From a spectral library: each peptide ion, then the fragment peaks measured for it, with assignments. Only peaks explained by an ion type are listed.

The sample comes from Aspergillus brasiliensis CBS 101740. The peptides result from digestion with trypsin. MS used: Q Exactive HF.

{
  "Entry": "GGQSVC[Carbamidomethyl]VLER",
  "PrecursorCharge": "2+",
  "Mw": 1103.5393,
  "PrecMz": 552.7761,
  "peaks": {"862.44": [10000, "y7+"], "676.34": [9800, "y5+"], "101.07": [8169, "Q immonium"], "175.12": [5068, "y1+"], "775.41": [4482, "y6+"], "86.10": [3606, "L/I immonium"], "115.05": [3533, "b2+"], "417.24": [2812, "y3+"], "312.13": [2382, "b4-H2O+"], "216.10": [2279, "internal QS"], "84.04": [2247, "E-H2O immonium"], "486.75": [1665, "y8-H2O++"], "243.11": [1660, "b3+"]}
}
Probability correct: 99%

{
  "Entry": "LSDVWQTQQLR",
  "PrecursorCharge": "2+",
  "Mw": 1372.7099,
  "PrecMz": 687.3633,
  "peaks": {"159.09": [10000, "W immonium"], "959.50": [5750, "y7+"], "175.12": [5019, "y1+"], "773.42": [3504, "y6+"], "316.15": [2733, "b3+"], "201.12": [2185, "b2+"], "298.14": [1852, "b3-H2O+"]}
}
Probability correct: 99%